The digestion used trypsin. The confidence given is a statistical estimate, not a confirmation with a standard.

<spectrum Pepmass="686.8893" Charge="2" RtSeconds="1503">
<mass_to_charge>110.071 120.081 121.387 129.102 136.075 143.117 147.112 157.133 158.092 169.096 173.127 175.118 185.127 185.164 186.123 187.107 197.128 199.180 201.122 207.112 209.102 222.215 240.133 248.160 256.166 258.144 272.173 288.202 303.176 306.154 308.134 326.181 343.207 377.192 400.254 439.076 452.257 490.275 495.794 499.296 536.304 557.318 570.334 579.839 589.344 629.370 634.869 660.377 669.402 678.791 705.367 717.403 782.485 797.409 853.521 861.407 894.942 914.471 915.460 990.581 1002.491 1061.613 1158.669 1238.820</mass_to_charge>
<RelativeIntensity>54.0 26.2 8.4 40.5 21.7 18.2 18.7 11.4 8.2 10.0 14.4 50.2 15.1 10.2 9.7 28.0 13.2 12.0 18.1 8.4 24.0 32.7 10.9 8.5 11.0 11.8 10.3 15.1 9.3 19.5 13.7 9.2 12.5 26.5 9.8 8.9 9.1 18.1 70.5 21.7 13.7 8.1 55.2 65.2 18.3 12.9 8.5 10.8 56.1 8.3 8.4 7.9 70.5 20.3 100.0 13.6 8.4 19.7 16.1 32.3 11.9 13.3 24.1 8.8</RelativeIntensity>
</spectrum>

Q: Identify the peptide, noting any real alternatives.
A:
1) DVPAHALVAGVPAR (99%)

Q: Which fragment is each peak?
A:
110.071	imm(H)
157.133	internal-AL-CO
158.092	y1-NH3+
169.096	internal-PA
175.118	y1+
185.127	internal-AL
187.107	a2+
197.128	internal-VP
209.102	internal-AH
306.154	internal-PAH
326.181	y3-NH3+
343.207	y3+
377.192	internal-PAHA
490.275	internal-PAHAL
495.794	y10++
499.296	y5+
570.334	y6+
579.839	y12++
589.344	internal-PAHALV
629.370	y13++
669.402	y7+
782.485	y8+
853.521	y9+
990.581	y10+
1061.613	y11+
1158.669	y12+

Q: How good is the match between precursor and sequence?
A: Taking 686.8884 as the calculated m/z, the error equals +1.3 ppm.

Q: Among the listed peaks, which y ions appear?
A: y1, y3, y5, y6, y7, y8, y9, y10, y11, y12 and y13.